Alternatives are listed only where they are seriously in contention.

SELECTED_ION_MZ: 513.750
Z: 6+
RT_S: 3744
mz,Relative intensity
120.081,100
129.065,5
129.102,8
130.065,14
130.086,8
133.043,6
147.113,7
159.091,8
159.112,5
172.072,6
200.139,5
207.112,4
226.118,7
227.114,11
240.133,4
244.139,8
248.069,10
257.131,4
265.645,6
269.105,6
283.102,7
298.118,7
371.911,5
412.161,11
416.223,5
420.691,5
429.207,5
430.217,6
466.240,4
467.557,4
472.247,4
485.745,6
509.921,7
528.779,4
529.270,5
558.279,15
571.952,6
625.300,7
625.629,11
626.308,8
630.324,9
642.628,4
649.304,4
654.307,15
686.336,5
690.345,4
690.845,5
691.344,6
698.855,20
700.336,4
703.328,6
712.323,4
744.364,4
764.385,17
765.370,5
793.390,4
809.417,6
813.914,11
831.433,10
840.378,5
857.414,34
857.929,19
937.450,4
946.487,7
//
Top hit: SRWQQGNIFSC[+57.0215]SVMHEALH[+15.9949]NRFTQK (confidence 50%); or SRWQQGNIFSC[+57.0215]SVM[+15.9949]HEALHNRFTQK (confidence 45%)
Peaks accounted for (top candidate): 147.113: y1, 946.487: y7, 630.324: y10++, 698.855: y11++, 466.240: y11+++, 764.385: y12++, 509.921: y12+++, 813.914: y13++, 571.952: y14+++, 937.450: y15++, 625.300: y15+++, 654.307: y16+++, 703.328: y17+++, 244.139: b2, 430.217: b3, 558.279: b4, 686.336: b5, 857.414: b7, 429.207: b7++, 485.745: b8++, 129.102: y1-H2O, 130.086: y1-NH3, 690.345: y11-NH3++, 227.114: b2-NH3, 840.378: b7-NH3, 420.691: b7-NH3++, 172.072: internal-GN, 248.069: internal-SC[+57.0215], 269.105: internal-MH, 120.081: imm(F), 133.043: imm(C(cam)), 159.091: imm(W), 625.629: y15+++ isotope, 690.845: y11-NH3++ isotope, 691.344: y11-NH3++ 2nd isotope

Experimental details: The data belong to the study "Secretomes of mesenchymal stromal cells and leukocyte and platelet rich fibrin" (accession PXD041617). The biological material was derived from Homo sapiens. Conditions of this sample: material: L-PRF conditioned medium; extract: conditioned medium, 3 kDa ultrafiltration. The digest was prepared with trypsin. Fragmentation by HCD; spectra measured on LTQ Orbitrap Elite.